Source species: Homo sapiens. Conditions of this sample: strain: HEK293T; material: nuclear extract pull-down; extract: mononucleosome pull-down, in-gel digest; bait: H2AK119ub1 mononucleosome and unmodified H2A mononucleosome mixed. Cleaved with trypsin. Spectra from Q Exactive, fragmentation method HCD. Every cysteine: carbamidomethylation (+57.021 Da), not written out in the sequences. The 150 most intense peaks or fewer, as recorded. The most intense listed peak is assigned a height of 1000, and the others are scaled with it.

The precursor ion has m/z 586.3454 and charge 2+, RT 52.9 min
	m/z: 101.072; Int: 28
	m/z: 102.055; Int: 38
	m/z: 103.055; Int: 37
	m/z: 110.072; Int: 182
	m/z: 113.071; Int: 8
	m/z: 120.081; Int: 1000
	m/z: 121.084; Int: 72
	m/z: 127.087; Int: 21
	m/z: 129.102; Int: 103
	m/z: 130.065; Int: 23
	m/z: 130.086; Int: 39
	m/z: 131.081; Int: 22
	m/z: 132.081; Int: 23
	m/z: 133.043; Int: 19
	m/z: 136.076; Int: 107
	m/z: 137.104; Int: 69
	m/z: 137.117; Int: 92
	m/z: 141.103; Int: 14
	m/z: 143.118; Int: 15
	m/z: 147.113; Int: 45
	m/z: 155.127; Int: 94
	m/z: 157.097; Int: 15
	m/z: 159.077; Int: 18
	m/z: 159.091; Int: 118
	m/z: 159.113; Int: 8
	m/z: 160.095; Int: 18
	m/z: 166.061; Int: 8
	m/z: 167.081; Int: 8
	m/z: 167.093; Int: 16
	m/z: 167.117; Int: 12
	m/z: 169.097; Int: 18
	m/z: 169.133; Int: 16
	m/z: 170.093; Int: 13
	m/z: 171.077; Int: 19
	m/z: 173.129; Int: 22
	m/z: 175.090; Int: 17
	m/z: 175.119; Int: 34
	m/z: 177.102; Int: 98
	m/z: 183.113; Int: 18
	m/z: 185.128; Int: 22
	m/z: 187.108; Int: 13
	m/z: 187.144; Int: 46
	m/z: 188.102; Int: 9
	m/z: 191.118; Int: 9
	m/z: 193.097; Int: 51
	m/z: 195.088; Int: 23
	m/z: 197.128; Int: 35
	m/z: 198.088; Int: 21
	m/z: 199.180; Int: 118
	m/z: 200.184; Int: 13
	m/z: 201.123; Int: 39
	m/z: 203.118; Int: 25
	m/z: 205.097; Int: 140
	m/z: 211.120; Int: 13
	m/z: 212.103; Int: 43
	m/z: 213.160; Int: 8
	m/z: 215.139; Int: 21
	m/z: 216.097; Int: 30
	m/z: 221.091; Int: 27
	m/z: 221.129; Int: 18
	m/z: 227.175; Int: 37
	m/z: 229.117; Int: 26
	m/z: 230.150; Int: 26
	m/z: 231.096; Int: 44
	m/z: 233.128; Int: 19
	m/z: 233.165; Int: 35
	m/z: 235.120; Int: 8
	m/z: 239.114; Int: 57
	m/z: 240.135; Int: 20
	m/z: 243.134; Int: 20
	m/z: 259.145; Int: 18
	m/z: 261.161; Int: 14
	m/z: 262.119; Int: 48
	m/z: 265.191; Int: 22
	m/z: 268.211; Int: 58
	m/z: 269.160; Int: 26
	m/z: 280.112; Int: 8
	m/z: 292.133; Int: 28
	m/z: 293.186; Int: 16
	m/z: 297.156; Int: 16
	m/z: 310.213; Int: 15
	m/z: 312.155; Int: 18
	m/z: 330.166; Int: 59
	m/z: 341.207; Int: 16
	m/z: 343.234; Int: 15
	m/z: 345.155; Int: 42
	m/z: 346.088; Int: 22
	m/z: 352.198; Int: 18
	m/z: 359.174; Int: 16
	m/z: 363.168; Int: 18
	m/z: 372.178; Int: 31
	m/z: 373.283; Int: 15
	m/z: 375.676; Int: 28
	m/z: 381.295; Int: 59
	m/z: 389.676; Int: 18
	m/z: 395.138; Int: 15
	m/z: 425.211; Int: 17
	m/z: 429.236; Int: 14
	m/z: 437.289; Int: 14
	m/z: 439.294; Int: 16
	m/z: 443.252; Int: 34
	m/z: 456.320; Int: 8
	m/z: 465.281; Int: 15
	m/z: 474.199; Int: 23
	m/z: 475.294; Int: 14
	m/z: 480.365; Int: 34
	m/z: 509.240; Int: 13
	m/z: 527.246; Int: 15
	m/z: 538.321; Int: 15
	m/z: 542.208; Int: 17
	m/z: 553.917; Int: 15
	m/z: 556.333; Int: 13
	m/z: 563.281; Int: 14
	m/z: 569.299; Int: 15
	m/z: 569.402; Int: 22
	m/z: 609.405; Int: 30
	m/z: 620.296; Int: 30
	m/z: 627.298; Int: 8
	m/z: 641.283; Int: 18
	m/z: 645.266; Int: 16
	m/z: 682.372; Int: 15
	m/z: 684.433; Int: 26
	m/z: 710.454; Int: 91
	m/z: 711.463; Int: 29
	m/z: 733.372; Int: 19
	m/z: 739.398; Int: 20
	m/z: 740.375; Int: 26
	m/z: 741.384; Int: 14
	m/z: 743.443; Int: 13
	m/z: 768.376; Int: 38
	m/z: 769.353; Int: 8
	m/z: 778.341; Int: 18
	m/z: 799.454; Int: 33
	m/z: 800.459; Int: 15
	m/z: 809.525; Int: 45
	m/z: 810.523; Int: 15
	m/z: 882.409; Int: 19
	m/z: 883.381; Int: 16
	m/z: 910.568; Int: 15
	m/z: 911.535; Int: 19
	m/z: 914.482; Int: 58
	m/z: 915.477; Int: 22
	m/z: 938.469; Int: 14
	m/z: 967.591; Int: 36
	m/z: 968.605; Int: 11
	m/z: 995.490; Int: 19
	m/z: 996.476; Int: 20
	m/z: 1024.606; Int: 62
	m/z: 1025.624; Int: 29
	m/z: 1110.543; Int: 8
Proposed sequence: FGGTVTEVLLK[+8.0142] [0.99]
Monoisotopic mass: 1170.6740 Da
Precursor mass error: +1.9 ppm
Cleavages seen: 10 of 10
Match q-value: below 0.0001
Measured neutral mass: 1170.676 Da
Order not shown by the fragments: none
Fragment annotation: 102.055 = imm E, 120.081 = imm F, 121.084 = imm F 13C, 137.117 = y1-H2O, 155.127 = y1, 177.102 = a2, 198.088 = GGT-H2O internal, 205.097 = b2, 216.097 = GGT internal, 262.119 = b3, 268.211 = y2, 312.155 = VTE-H2O internal, 330.166 = VTE internal, 345.155 = b4-H2O, 363.168 = b4, 381.295 = y3, 429.236 = VTEV internal, 443.252 = TEVL internal, 475.294 = y9-H2O++, 480.365 = y4, 563.281 = b6, 609.405 = y5, 710.454 = y6, 711.463 = y6 13C, 809.525 = y7, 810.523 = y7 13C, 910.568 = y8, 967.591 = y9, 1024.606 = y10